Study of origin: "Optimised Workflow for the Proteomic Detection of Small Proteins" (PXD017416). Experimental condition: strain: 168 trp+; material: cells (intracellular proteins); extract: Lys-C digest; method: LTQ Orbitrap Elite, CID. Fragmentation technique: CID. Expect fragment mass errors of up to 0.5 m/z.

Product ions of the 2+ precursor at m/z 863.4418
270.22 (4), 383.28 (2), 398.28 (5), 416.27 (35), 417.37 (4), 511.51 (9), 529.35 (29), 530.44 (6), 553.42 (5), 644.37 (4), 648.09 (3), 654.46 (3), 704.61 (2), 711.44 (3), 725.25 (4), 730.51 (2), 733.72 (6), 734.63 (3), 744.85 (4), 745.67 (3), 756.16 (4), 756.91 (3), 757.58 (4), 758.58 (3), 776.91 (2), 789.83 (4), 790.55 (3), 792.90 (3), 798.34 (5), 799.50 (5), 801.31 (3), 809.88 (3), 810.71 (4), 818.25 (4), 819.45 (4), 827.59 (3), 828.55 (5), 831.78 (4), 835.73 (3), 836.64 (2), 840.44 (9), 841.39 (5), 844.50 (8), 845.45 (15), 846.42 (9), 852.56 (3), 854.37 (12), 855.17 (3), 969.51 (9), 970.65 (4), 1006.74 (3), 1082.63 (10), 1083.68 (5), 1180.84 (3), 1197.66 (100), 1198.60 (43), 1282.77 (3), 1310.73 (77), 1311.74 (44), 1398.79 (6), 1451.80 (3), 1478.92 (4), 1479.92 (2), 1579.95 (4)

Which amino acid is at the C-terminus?
K = lysine.

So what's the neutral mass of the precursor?
1724.869 Da, calculated as (m/z − 1.00728) × 2.

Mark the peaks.
b11: 1197.66
b12: 1310.73
b12 isotope: 1311.74
b11 isotope: 1198.60
y4: 416.27
y5: 529.35
p-H2O 2+: 854.37
b10: 1082.63
b8: 840.44
b9: 969.51
y5-H2O: 511.51
y5 isotope: 530.44
y13: 1398.79
b5: 553.42
y4-H2O: 398.28
b8 isotope: 841.39
b10 isotope: 1083.68
b14: 1478.92
y6: 644.37
y4 isotope: 417.37
y7: 757.58
b15: 1579.95
b9 isotope: 970.65
a12: 1282.77
b6: 654.46
b7: 711.44
b14 isotope: 1479.92

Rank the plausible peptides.
GRNPQTGEEIDIPATK (0.99)